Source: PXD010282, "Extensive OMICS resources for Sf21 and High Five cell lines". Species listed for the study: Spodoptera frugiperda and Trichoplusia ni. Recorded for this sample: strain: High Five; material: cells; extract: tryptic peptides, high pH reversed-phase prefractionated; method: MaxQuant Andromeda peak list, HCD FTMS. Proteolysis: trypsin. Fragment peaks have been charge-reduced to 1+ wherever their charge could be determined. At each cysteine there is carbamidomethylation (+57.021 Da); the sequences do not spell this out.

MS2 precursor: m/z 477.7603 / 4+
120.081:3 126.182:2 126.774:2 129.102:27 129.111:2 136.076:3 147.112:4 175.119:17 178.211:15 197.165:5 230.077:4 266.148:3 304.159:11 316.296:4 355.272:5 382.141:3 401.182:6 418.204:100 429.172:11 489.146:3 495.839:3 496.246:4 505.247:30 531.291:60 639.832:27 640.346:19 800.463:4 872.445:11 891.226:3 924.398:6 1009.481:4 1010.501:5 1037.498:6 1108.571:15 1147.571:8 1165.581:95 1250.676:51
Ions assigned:
| m/z | ion |
|---|---|
| 175.119 | y1 +R |
| 304.159 | y2 +E |
| 418.204 | y3 +N |
| 531.291 | y4 +I |
| 266.148 | y4²⁺ |
| 800.463 | y7 +GLV |
| 355.272 | b3 +KIL |
| 872.445 | b8 |
| 1009.481 | b9 +H |
| 505.247 | b9²⁺ |
| 1108.571 | b10 +V |
| 1165.581 | b11 +G |
| 639.832 | b12²⁺ +L |
| 401.182 | y3-NH3 |
| 496.246 | b9-H2O²⁺ |
| 1147.571 | b11-H2O |
Proposed peptide: KILSN[Deamidated]DAEHVGLVINER
Match confidence: probable, 90%
Molecular formula: C82H138N24O28
Bonds covered: 10 of 16
Precursor neutral mass: 1907.012 Da
Order not shown by the fragments: K1-L3, S4-E8